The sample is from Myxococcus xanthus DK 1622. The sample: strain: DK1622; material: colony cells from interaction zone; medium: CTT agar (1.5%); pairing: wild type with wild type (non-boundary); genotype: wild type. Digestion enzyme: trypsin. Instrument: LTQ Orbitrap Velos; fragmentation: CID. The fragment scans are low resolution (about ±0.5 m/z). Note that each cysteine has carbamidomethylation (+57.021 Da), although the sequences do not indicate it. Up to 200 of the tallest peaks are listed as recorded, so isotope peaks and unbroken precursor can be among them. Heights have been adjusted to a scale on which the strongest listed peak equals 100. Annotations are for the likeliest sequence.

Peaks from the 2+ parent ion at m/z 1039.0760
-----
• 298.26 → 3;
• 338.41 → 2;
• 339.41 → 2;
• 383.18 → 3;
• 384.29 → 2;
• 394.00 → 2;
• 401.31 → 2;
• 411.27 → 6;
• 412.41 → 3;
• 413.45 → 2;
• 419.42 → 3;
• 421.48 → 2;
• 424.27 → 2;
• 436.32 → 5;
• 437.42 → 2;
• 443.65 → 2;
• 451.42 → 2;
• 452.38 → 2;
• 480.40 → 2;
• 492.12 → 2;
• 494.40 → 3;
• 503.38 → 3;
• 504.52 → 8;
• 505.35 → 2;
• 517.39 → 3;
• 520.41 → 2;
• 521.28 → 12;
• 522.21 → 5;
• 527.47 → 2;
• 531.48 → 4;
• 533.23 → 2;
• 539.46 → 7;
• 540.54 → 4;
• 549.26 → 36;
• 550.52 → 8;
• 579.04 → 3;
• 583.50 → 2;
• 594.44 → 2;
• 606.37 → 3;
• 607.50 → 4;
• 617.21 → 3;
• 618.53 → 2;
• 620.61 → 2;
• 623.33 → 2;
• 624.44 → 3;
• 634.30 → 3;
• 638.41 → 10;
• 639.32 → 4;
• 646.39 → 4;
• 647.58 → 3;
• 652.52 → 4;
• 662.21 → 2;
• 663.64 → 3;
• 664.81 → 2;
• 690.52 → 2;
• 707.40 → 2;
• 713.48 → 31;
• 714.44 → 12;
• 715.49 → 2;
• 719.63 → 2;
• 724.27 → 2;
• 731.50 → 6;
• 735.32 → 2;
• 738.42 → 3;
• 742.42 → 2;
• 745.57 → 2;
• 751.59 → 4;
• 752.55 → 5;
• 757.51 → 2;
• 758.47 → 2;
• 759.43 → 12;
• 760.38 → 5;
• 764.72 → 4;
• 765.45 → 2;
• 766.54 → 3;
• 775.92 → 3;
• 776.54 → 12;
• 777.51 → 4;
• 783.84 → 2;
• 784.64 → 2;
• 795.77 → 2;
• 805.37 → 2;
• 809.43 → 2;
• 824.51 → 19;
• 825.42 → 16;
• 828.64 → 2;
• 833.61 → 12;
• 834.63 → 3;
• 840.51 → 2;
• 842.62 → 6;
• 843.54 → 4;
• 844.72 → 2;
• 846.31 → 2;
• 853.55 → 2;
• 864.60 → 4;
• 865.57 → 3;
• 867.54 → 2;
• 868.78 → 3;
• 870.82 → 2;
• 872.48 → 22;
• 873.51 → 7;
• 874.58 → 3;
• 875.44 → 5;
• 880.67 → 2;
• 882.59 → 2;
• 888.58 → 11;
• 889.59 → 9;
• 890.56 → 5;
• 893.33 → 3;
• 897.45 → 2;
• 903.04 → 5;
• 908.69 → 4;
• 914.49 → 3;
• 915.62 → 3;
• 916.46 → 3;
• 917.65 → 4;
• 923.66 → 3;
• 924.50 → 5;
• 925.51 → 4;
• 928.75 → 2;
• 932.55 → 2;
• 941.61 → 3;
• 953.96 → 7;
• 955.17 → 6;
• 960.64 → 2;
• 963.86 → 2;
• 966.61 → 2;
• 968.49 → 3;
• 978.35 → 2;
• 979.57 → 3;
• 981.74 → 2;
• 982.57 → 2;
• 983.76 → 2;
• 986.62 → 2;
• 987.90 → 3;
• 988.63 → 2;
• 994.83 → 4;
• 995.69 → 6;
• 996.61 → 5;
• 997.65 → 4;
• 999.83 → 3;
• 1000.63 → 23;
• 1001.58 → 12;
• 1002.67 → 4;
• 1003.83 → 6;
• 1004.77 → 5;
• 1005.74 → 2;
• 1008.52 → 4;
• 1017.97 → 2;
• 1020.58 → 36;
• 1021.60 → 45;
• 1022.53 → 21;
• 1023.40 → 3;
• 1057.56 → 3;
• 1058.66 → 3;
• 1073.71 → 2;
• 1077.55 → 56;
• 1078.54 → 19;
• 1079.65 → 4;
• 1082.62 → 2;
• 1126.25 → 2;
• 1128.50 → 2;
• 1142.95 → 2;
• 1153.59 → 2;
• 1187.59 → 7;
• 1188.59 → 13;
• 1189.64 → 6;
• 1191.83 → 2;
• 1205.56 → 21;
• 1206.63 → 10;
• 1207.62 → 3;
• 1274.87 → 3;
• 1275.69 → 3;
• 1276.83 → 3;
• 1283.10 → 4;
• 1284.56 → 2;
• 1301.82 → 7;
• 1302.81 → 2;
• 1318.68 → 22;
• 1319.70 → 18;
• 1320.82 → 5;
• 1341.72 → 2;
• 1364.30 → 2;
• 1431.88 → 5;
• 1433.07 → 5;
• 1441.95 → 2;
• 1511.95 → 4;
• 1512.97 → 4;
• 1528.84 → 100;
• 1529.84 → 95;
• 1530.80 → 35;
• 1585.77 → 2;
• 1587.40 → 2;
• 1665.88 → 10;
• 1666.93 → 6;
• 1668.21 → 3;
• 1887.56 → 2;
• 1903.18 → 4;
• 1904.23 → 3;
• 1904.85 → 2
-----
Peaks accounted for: 776.54 y8 | 1020.58 y10 | 1077.55 y11 | 1205.56 y12 | 1318.68 y13 | 1528.84 y15 | 1665.88 y16 | 833.61 y16++ | 549.26 b5 | 646.39 b6 | 759.43 b7 | 872.48 b8 | 1000.63 b9 | 1057.56 b10 | 1301.82 b12 | 1187.59 y12-H2O | 1188.59 y12-NH3 | 824.51 y16-H2O++ | 888.58 y17-H2O++ | 742.42 b7-NH3 | 1341.72 b13-NH3 | 521.28 a5 | 731.50 a7 | 760.38 b7 isotope | 777.51 y8 isotope | 873.51 b8 isotope | 1001.58 b9 isotope | 1078.54 y11 isotope | 1189.64 y12-NH3 isotope | 1206.63 y12 isotope | 1302.81 b12 isotope | 1319.70 y13 isotope | 1529.84 y15 isotope | 1666.93 y16 isotope
Suggested sequence: LGIQHPIIQGPFGGGLSTER, 90%
Modifications: none | Formula: C93H149N27O27 | Share of listed intensity explained: 49% | Precursor neutral mass: 2076.137 Da | Residues whose order the peaks leave open: L1-Q4, P11-F12, G13-R20